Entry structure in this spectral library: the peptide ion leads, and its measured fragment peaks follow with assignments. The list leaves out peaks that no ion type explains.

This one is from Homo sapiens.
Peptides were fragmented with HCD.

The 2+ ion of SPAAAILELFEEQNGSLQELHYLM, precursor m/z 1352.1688
110.071:4 H immonium|157.097:5 a2|169.097:8 int. PA|185.092:6 b2|238.118:8 b3-H2O|
240.134:18 int. PAA|243.133:4 int. LE|251.149:5 int. LH|256.128:24 b3|299.169:6 a4|
301.128:12 int. HY|309.154:7 b4-H2O|311.170:30 int. PAAA|327.165:34 b4|356.216:7 int. ILE|
370.207:13 a5|380.192:34 b5-H2O|398.202:100 b5|414.211:12 int. LHY|424.254:25 int. PAAAI|
427.254:4 int. AILE|483.290:36 a6|493.276:23 b6-H2O|511.286:97 b6|537.339:18 int. PAAAIL|
543.253:7 int. ELHY|563.262:28 y4|596.377:11 a7|606.362:11 b7-H2O|624.370:41 b7|
676.347:12 y5|725.416:6 a8|735.401:14 b8-H2O|753.411:75 b8|805.386:13 y6|
848.483:10 b9-H2O|866.495:49 b9|915.436:5 y7-H2O|916.423:7 y7-NH3|933.448:11 y7|
995.556:5 b10-H2O|1013.563:20 b10|1046.537:9 y8|1133.566:8 y9|1142.610:10 b11|
1190.583:18 y10|1271.650:7 b12|1304.629:19 y11|1399.708:7 b13|1415.658:13 y12-NH3|
1543.728:6 y13-H2O|1561.739:16 y13|1672.771:6 y14-H2O|1673.765:7 y14-H2O isotope|1690.771:21 y14|
1837.836:26 y15|1950.935:14 y16|2079.959:13 y17|2193.057:9 y18
P(correct): 0.99